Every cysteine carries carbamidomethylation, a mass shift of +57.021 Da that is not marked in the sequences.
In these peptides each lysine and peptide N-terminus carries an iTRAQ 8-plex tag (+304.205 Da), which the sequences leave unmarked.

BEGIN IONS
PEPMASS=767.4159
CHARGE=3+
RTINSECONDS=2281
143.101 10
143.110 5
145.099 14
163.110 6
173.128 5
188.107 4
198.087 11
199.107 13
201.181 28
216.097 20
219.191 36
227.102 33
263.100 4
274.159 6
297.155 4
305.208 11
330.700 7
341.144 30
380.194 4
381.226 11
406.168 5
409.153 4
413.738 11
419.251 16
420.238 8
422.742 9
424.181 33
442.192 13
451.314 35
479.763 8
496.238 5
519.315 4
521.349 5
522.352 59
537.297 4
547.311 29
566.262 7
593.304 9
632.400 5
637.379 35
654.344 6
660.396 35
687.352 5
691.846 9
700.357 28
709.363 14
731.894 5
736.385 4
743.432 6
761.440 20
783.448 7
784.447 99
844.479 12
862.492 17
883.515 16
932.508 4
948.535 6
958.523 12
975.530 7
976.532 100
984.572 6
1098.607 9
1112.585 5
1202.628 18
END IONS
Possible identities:
- NQLTTNPENTVFDAK [0.99]
Matched intensity: 66%
Bond coverage: 13 of 14
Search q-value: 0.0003
Residues the ladder does not order: P7-E8
Fragment matches:
internal TN-H2O: 198.087
internal PE-CO: 199.107
internal TN: 216.097
internal PE: 227.102
internal FD: 263.100
internal NPE: 341.144
b1: 419.251
internal TNPE: 442.192
y1: 451.314
a2: 519.315
y2: 522.352
b2: 547.311
a3: 632.400
y3: 637.379
y9-NH3++: 654.344
b3: 660.396
b4-H2O: 743.432
b4: 761.440
y4: 784.447
b5-H2O: 844.479
b5: 862.492
y5: 883.515
a6: 948.535
b6-H2O: 958.523
b6: 976.532
y6: 984.572
y7: 1098.607
b8: 1202.628

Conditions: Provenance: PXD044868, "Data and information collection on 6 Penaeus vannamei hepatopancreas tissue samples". The sample is from Penaeus vannamei. Digestion was done with trypsin. Measured on Q Exactive HF.